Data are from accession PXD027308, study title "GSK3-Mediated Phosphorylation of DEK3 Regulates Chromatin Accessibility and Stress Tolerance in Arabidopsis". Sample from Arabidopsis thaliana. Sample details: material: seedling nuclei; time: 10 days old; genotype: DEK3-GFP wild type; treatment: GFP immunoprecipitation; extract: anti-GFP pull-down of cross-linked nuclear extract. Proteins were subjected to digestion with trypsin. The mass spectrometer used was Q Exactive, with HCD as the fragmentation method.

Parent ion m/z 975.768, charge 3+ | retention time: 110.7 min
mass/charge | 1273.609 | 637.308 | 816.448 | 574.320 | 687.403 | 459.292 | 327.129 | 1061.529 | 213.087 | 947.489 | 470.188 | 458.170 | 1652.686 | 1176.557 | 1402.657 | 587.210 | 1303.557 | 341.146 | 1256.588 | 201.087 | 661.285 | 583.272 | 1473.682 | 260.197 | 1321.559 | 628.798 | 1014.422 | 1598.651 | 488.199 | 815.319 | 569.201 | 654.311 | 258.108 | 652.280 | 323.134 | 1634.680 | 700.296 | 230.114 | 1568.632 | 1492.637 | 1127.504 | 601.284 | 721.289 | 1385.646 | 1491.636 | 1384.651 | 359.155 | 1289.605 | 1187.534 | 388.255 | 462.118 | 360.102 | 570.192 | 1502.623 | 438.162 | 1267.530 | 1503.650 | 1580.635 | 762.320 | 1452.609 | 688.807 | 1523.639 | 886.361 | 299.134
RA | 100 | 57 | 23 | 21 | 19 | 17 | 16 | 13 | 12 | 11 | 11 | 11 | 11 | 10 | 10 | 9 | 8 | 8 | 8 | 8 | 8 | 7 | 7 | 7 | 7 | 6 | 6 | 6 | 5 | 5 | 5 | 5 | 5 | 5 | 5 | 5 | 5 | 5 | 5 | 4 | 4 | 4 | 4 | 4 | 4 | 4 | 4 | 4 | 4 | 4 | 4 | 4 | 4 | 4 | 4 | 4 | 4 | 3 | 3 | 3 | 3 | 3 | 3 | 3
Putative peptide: ETQELAK[+162.0528]DEDMAEPDNMEIDAQIK, favoured
Neutral mass: 2924.282 Da
Annotation: 201.087 = internal AE, 213.087 = b2-H2O+, 230.114 = internal TQ, 258.108 = internal QE, 260.197 = y2+, 327.129 = internal PDN, 341.146 = b3-H2O+, 359.155 = b3+, 360.102 = internal DED, 388.255 = y3+, 458.170 = internal PDNM, 459.292 = y4+, 470.188 = b4-H2O+, 488.199 = b4+, 574.320 = y5+, 583.272 = b5-H2O+, 587.210 = internal PDNME, 601.284 = b5+, 628.798 = y11-NH3++, 637.308 = y11++, 652.280 = b10-H2O++, 654.311 = b6-H2O+, 661.285 = b10++, 687.403 = y6+, 700.296 = internal PDNMEI, 762.320 = b12++, 816.448 = y7+, 947.489 = y8+, 1061.529 = y9+, 1176.557 = y10+, 1256.588 = y11-NH3+, 1273.609 = y11+, 1303.557 = b10-H2O+, 1321.559 = b10+, 1384.651 = y12-H2O+, 1385.646 = y12-H2O+ 13C, 1402.657 = y12+, 1452.609 = b11+, 1473.682 = y13+, 1523.639 = b12+, 1634.680 = b13-H2O+, 1652.686 = b13+